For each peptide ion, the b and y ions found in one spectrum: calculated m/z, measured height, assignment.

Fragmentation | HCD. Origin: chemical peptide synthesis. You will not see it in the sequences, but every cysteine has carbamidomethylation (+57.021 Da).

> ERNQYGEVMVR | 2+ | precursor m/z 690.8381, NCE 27
175.119,13 y1
286.151,2 b2
400.194,2 b3
405.228,2 y3
488.728,2 b8++
504.296,10 y4
528.253,1 b4
626.317,30 y10++
690.360,100 y6
853.424,4 y7
877.380,7 b7
976.448,3 b8
981.482,2 y8
1095.525,5 y9
1107.489,4 b9
1206.557,7 b10

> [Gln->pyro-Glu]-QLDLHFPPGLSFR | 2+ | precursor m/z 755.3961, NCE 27
175.119,2 y1
409.219,2 y3
529.283,10 y9++
579.325,1 y5
585.825,7 y10++
590.293,46 b5
643.338,1 y11++
676.378,6 y6
737.362,46 b6
773.430,100 y7
834.414,2 b7
920.499,25 y8
1057.558,3 y9

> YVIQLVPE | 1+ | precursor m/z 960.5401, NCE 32
245.113,25 y2
263.139,58 b2
344.182,4 y3
376.223,48 b3
504.282,100 b4
617.366,70 b5
716.434,12 b6

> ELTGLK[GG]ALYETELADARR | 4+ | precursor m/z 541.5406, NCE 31
175.119,5 y1
201.632,8 y3++
243.134,6 b2
294.664,2 y5++
344.182,1 b3
351.206,5 y6++
401.203,1 b4
402.257,6 y3
408.539,3 y10+++
415.728,6 y7++
466.251,36 y8++
517.284,2 y4
530.773,45 y9++
550.625,10 y13+++
588.321,7 y5
607.327,5 y15+++
612.304,100 y10++
641.009,16 y16+++
667.354,1 b11++
668.846,27 y11++
701.405,1 y6
704.365,37 y12++
825.434,9 y13++
827.462,2 b7
881.976,2 y14++
910.487,1 y15++

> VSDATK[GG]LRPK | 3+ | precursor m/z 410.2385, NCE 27
187.108,7 b2
244.166,12 y2
378.248,3 y5++
400.267,8 y3
428.772,11 y6++
464.290,20 y7++
513.351,13 y4
521.804,40 y8++
565.320,100 y9++
755.489,9 y5
856.536,7 y6
927.573,3 y7

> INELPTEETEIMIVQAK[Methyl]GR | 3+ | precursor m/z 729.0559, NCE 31
228.134,15 b2
357.177,30 b3
445.288,2 y4
470.261,3 b4
573.347,3 y5
630.361,1 y11++
672.415,6 y6
694.882,3 y12++
759.403,4 y13++
785.499,5 y7
809.927,7 y14++
858.453,100 y15++
914.995,12 y16++
916.540,10 y8
979.517,9 y17++
1029.624,6 y9
1036.538,6 y18++
1158.666,4 y10
1259.714,4 y11
1388.757,2 y12

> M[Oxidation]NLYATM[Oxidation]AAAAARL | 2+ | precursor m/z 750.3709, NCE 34
262.086,100 b2
288.203,6 y2
359.240,8 y3
375.170,92 b3
430.277,14 y4
501.314,17 y5
538.233,7 b4
572.352,15 y6
609.270,2 b5
643.389,24 y7
790.424,12 y8
891.472,27 y9
962.509,39 y10
1125.572,39 y11
1238.656,8 y12
1352.699,2 y13

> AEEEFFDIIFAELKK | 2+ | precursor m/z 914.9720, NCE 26
147.113,13 y1
201.087,47 b2
275.208,16 y2
330.130,31 b3
388.292,17 y3
459.172,44 b4
517.334,18 y4
588.372,28 y5
606.241,36 b5
612.355,2 y10++
685.890,16 y11++
735.440,55 y6
750.411,28 y12++
753.309,18 b6
814.932,80 y13++
848.524,58 y7
868.336,23 b7
879.453,13 y14++
961.608,36 y8
981.420,22 b8
1076.635,77 y9
1094.504,16 b9
1223.703,100 y10
1241.573,7 b10
1312.610,3 b11
1370.772,49 y11
1441.652,5 b12
1499.814,19 y12
1554.736,2 b13
1628.857,11 y13

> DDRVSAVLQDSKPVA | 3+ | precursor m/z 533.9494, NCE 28
189.123,3 y2
286.176,14 y3
322.654,6 b6++
372.188,8 b7++
372.698,10 y7++
414.271,4 y4
428.730,7 b8++
429.240,12 y8++
486.231,2 b4
492.759,2 b9++
501.303,11 y5
573.263,3 b5
616.330,40 y6
644.300,39 b6
706.362,5 b13++
743.368,100 b7
744.389,55 y7
755.897,4 b14++
856.452,30 b8
857.473,17 y8
984.511,2 b9
1186.570,2 b11

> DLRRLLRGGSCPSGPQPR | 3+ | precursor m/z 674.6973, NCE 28
175.119,50 y1
272.172,50 y2
462.299,50 b7++
738.389,100 y7
741.386,50 y14++
819.436,100 y15++
875.960,100 b16++